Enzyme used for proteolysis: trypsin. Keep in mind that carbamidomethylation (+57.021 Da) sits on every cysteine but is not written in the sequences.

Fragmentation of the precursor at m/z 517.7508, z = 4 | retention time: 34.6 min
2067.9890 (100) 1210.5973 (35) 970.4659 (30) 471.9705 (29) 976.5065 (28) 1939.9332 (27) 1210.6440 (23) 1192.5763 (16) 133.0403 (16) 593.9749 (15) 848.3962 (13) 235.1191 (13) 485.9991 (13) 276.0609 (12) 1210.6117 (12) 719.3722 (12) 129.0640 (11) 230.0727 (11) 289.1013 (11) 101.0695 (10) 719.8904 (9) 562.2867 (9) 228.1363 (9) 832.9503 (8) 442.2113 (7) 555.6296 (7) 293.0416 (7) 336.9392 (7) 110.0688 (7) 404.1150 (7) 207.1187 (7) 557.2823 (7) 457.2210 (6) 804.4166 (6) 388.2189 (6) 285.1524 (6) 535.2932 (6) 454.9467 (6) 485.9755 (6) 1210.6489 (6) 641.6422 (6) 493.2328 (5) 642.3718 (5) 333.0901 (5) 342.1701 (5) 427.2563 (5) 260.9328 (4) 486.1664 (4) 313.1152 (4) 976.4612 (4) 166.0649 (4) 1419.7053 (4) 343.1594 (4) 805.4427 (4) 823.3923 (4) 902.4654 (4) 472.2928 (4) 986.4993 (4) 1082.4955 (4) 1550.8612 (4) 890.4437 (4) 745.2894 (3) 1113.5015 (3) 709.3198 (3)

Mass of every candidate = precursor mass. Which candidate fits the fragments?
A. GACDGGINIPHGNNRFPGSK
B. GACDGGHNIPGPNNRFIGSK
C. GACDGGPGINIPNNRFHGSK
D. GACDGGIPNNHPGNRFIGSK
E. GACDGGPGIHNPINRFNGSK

Answer A: GACDGGINIPHGNNRFPGSK. Counting the matched b and y ions gives 17 for A, 9 for B, 9 for C, 10 for D and 9 for E.

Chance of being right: 99%
Fragment assignments:
| m/z | ion |
|---|---|
| 388.2189 | y4 |
| 535.2932 | y5 |
| 805.4427 | y7 |
| 976.5065 | y9 |
| 557.2823 | y10++ |
| 1210.6117 | y11 |
| 719.3722 | y13++ |
| 804.4166 | y15++ |
| 832.9503 | y16++ |
| 555.6296 | y16+++ |
| 890.4437 | y17++ |
| 593.9749 | y17+++ |
| 1939.9332 | y18 |
| 970.4659 | y18++ |
| 129.0640 | b2 |
| 289.1013 | b3 |
| 745.2894 | b8 |
| 902.4654 | y8-NH3 |
| 1192.5763 | y11-H2O |
| 1419.7053 | y13-H2O |
| 101.0695 | a2 |
| 2067.9890 | precursor |
| 228.1363 | int. GGI |
| 333.0901 | int. CDG |
| 343.1594 | int. DGGI |
| 110.0688 | immonium H |